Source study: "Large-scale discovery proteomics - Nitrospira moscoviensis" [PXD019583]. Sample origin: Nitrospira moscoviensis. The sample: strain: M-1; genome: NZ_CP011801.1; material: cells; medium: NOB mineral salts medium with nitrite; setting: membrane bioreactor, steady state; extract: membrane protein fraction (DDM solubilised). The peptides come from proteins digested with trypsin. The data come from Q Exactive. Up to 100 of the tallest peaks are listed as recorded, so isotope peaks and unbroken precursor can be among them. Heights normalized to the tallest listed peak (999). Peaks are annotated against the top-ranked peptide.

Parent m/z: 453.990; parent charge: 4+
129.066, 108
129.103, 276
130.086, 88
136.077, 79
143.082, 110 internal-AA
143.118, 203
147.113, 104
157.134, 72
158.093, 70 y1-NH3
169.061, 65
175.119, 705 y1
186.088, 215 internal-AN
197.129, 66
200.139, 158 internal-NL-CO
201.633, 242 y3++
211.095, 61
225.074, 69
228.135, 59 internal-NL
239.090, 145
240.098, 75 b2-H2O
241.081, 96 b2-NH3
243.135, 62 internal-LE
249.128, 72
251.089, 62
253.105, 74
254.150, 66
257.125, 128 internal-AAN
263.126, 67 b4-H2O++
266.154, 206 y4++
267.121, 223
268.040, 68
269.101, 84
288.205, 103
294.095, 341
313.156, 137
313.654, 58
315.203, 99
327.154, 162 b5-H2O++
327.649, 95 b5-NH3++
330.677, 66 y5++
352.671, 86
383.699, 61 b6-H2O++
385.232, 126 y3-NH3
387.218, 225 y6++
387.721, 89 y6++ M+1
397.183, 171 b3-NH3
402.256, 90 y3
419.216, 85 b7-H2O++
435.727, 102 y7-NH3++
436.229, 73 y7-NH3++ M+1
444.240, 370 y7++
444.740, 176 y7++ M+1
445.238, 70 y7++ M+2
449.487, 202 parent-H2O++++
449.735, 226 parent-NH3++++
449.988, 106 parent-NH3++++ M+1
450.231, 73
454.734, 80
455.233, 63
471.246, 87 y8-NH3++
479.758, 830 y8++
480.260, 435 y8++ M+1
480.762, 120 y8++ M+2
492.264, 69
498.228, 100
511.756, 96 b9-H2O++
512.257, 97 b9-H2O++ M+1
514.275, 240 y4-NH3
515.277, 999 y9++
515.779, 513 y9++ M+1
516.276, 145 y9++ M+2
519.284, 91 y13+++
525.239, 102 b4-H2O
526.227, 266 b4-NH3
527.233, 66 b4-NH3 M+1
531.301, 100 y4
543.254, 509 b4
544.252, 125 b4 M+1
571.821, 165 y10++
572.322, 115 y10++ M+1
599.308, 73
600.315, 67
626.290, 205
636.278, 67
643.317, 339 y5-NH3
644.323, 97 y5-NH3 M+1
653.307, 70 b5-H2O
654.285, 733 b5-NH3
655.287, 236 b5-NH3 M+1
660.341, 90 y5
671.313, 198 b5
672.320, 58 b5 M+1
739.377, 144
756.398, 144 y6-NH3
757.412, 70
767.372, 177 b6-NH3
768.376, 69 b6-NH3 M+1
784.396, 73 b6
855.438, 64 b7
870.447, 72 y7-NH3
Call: QEREQLAANLEEARR
Probability: 99%
Modifications: none | Molecular formula: C73H125N27O27 | Calculated mass: 1811.9238 Da | Protein's organism: Nitrospira moscoviensis | Observed mass: 1811.931 Da